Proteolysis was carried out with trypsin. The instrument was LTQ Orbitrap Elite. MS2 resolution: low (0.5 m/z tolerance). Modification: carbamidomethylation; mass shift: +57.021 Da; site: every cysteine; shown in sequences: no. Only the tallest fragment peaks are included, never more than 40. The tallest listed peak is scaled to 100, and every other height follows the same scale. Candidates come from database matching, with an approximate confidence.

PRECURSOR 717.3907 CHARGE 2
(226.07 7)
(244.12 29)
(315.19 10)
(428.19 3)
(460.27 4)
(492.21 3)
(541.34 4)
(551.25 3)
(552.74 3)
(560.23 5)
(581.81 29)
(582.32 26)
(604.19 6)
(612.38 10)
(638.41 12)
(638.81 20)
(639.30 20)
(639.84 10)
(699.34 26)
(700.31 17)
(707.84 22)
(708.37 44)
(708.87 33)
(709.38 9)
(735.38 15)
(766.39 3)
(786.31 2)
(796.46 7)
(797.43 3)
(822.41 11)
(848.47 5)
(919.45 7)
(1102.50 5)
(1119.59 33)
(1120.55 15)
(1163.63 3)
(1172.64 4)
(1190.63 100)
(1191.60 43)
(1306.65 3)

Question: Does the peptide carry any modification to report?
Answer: No, there is none to report.

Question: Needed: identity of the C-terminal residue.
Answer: That is lysine (K).

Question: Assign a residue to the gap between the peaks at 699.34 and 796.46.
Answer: The separation is 97.12, consistent with proline (P) at residue mass 97.05.

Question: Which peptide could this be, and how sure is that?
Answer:
1. VGDALRSPPPEAPK | very strong, 99%

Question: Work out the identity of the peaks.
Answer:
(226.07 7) y(2)-H2O
(244.12 29) a(3) or y(2)
(315.19 10) y(3)
(428.19 3) a(5)
(460.27 4) unassigned
(492.21 3) unassigned
(541.34 4) y(5)
(551.25 3) unassigned
(552.74 3) unassigned
(560.23 5) unassigned
(581.81 29) y(11)²⁺
(582.32 26) unassigned
(604.19 6) unassigned
(612.38 10) b(6)
(638.41 12) y(6)
(638.81 20) unassigned
(639.30 20) y(12)²⁺
(639.84 10) unassigned
(699.34 26) b(7)
(700.31 17) unassigned
(707.84 22) unassigned
(708.37 44) prec-H2O²⁺
(708.87 33) unassigned
(709.38 9) unassigned
(735.38 15) y(7)
(766.39 3) unassigned
(786.31 2) unassigned
(796.46 7) b(8)
(797.43 3) b(8) iso1
(822.41 11) y(8)
(848.47 5) unassigned
(919.45 7) unassigned
(1102.50 5) b(11)-NH3
(1119.59 33) b(11)
(1120.55 15) b(11) iso1
(1163.63 3) unassigned
(1172.64 4) b(12)-H2O
(1190.63 100) b(12)
(1191.60 43) b(12) iso1
(1306.65 3) unassigned

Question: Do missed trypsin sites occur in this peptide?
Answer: Yes, 1; the enzyme did not cut after R6.

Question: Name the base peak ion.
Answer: At m/z 1190.63 the ion is b(12), which denotes the first 12 residues (VGDALRSPPPEA), charge 1+.